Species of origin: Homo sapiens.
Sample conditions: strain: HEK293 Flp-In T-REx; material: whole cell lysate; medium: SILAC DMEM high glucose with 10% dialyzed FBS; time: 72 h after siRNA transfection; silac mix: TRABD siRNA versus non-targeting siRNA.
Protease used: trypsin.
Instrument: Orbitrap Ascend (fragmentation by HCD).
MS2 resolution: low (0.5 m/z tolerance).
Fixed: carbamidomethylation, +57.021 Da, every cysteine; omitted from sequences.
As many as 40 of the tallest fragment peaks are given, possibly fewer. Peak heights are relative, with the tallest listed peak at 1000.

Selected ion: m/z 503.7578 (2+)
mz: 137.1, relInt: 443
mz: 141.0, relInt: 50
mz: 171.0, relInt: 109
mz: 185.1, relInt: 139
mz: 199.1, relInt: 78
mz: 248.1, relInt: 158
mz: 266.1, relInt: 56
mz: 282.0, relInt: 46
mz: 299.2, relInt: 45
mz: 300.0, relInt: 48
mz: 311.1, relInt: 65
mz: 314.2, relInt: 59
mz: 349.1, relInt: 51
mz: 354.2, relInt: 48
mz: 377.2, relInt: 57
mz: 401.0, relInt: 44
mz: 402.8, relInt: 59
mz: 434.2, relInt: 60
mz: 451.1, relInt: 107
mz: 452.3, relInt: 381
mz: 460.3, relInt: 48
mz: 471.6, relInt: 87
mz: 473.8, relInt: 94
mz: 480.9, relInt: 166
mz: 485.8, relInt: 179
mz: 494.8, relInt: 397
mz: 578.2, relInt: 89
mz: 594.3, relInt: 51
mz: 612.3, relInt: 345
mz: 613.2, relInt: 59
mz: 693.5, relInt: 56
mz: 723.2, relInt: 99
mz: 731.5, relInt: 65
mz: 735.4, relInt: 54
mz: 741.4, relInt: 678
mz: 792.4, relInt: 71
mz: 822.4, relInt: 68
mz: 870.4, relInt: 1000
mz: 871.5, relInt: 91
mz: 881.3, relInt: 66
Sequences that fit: {"K[Label:13C(6)15N(2)]EECPAVR[Label:13C(6)15N(4)]": "high"}
Elemental formula: C28[13C]12H69N7[15N]6O14S
Calculated monoisotopic mass: 1005.5032 Da
Precursor mass error: -2.2 ppm
Intensity explained: 61%
Backbone bonds with an ion: 6 of 7
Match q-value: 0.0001
Protein match: Protein disulfide-isomerase (P4HB, P07237)
Position in protein: 309-316
Species: Homo sapiens
Observed mass: 1005.501 Da
Order not fixed by the main ion series: P5-A6
Explained peaks:
- 185.1: y1
- 248.1: b2-H2O
- 266.1: b2
- 377.2: b3-H2O
- 452.3: y4
- 494.8: precursor-H2O++
- 594.3: y5-H2O
- 612.3: y5
- 613.2: y5 isotope
- 723.2: b6
- 741.4: y6
- 822.4: b7
- 870.4: y7
- 871.5: y7 isotope